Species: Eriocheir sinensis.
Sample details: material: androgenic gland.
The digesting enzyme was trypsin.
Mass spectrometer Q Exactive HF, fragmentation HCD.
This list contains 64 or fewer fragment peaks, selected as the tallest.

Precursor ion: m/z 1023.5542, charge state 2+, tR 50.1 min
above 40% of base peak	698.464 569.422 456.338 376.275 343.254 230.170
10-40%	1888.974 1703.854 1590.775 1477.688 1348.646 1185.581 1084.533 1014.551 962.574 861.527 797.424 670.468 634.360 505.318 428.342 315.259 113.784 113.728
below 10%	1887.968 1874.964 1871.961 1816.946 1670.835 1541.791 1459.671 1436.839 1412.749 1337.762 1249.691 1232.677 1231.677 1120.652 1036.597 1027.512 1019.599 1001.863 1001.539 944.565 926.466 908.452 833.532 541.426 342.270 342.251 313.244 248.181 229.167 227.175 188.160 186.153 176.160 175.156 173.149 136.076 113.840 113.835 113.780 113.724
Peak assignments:
| m/z | ion |
|---|---|
| 230.170 | tag ion |
| 343.254 | b1 |
| 456.338 | b2 |
| 698.464 | b4 |
| 376.275 | y1 |
| 569.422 | b3 |
| 315.259 | a1 |
| 505.318 | y2 |
| 797.424 | y4 |
| 1348.646 | y9 |
| 861.527 | b5 |
| 1185.581 | y8 |
| 1084.533 | y7 |
| 1477.688 | y10 |
| 1014.551 | precursor-H2O++ |
| 1590.775 | y11 |
| 634.360 | y3 |
| 1703.854 | y12 |
| 962.574 | b6 |
| 428.342 | a2 |
| 670.468 | a4 |
| 1249.691 | b9 |
| 926.466 | y5 |
| 1027.512 | y6 |
| 1541.791 | b11 |
| 1670.835 | b12 |
| 1120.652 | b8 |
| 833.532 | a5 |
| 541.426 | a3 |
| 1412.749 | b10 |
| 1019.599 | b7 |
| 1459.671 | y10-H2O |
| 227.175 | int LL |
| 944.565 | b6-H2O |
| 1232.677 | b9-H2O iso1 |
| 908.452 | y5-H2O |
| 136.076 | immonium Y |
| 1231.677 | b9-H2O |
Peptide: [TMT6plex]-LLLEYTGTEYEEK[TMT6plex]
Probability: 99%
Competing matches: none found
Chemical formula: C88[13C]8H150N16[15N]2O30
Monoisotopic mass: 2045.0974 Da
Precursor mass error: -1.8 ppm
Cleavages seen: 12 of 12
Measured neutral mass: 2045.094 Da
Order taken from the database: none